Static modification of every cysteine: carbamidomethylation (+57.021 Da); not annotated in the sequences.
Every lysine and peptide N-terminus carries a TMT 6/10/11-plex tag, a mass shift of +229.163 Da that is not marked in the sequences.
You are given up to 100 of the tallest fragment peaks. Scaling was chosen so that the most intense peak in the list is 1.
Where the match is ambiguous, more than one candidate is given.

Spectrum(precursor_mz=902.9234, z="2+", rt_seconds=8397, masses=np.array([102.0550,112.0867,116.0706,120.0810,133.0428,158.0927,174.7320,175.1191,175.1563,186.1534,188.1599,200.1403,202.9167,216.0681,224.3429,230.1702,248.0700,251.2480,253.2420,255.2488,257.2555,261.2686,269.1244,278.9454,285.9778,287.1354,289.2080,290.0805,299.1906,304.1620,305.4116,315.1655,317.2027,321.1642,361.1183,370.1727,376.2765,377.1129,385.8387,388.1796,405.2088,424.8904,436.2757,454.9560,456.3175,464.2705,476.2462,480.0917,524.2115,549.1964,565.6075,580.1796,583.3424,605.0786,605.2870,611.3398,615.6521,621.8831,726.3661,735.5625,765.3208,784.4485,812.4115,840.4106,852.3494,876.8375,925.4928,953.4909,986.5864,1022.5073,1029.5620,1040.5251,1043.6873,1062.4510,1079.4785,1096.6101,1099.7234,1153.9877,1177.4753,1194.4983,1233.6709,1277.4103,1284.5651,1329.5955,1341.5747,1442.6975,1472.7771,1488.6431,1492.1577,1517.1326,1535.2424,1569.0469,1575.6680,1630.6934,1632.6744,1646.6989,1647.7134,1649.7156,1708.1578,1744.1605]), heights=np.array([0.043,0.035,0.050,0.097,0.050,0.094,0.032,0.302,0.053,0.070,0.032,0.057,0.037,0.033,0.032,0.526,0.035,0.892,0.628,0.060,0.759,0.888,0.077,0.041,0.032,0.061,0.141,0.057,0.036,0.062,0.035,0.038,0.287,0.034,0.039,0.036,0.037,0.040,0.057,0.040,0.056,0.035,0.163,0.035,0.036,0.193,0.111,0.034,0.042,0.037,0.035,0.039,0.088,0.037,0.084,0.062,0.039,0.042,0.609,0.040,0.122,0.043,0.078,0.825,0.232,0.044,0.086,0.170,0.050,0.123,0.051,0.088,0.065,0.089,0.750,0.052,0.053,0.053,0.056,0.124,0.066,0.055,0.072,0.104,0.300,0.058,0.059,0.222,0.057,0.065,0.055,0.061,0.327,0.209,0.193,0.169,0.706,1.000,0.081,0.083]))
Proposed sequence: SFFDNISCEATER (99%)
Calculated monoisotopic mass: 1803.8301 Da; Cleavages seen: 12 of 12; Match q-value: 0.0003; Order not fixed by the main ion series: none
Matched peaks: 102.0550 (imm. E), 112.0867 (imm. R-NH3), 120.0810 (imm. F), 133.0428 (imm. C(cam)), 158.0927 (y1-NH3), 175.1191 (y1), 230.1702 (cleaved tag), 287.1354 (y2-NH3), 289.2080 (a1), 304.1620 (y2), 315.1655 (int NIS), 317.2027 (b1), 361.1183 (int CEA), 377.1129 (int SCE), 388.1796 (y3-NH3), 405.2088 (y3), 436.2757 (a2), 464.2705 (b2), 476.2462 (y4), 524.2115 (int FFDN), 583.3424 (a3), 605.2870 (y5), 611.3398 (b3), 726.3661 (b4), 765.3208 (y6), 812.4115 (a5), 840.4106 (b5), 852.3494 (y7), 925.4928 (a6), 953.4909 (b6), 1022.5073 (b7-H2O), 1040.5251 (b7), 1062.4510 (y9-NH3), 1079.4785 (y9), 1177.4753 (y10-NH3), 1194.4983 (y10), 1329.5955 (b9), 1341.5747 (y11), 1488.6431 (y12)

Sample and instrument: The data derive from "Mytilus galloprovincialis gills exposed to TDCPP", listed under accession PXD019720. Source species: Mytilus galloprovincialis. Recorded for this sample: run type: fraction series; material: gills; mixed conditions: control, solvent control (acetone) and TDCPP 10 µg/L at 7 and 28 days; extract: high pH reversed-phase peptide fraction; fraction: fraction 4. Digest: trypsin. Tandem mass spectra were obtained on LTQ Orbitrap Elite.